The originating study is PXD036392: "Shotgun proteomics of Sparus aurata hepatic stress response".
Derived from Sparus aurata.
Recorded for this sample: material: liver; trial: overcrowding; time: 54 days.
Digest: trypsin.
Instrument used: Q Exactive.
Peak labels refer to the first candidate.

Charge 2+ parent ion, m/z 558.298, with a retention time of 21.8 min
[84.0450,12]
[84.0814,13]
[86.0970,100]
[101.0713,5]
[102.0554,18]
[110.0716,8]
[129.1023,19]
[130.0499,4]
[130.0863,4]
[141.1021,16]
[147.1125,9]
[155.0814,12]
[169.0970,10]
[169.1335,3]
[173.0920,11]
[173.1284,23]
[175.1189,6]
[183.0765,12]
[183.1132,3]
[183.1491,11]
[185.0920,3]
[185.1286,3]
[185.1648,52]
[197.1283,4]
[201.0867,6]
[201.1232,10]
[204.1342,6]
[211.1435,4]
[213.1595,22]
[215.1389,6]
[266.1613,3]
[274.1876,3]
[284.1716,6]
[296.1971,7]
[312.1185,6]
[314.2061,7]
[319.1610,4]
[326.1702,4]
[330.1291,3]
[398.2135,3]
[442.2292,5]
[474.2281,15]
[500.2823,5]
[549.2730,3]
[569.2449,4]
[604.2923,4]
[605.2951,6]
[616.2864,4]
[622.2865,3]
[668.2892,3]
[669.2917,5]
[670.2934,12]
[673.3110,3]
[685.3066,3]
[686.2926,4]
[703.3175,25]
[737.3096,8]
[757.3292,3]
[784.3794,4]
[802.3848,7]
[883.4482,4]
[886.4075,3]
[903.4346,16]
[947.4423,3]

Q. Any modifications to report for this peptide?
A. No.

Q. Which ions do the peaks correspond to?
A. 147.1125 -> y1 +K, 284.1716 -> y2 +H, 398.2135 -> y3 +N, 616.2864 -> y5 +SM, 703.3175 -> y6 +S, 802.3848 -> y7 +V, 903.4346 -> y8 +T, 213.1595 -> b2 +IV, 314.2061 -> b3 +T, 129.1023 -> y1-H2O, 130.0863 -> y1-NH3, 266.1613 -> y2-H2O, 685.3066 -> y6-H2O, 686.2926 -> y6-NH3, 784.3794 -> y7-H2O, 886.4075 -> y8-NH3, 296.1971 -> b3-H2O, 185.1648 -> a2, 173.1284 -> internal VT-CO, 183.1132 -> internal VT-H2O, 201.1232 -> internal VT, 84.0814 -> imm. K-NH3, 86.0970 -> imm. L/I, 110.0716 -> imm. H

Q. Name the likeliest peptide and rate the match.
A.
#1 IVTVSSMNHK | 0.99

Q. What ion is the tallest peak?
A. m/z 86.0970, ion imm. L/I, the immonium ion of leucine or isoleucine.

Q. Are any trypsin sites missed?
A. Missed sites: 0.

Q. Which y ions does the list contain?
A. y1, y2, y3, y5, y6, y7 and y8.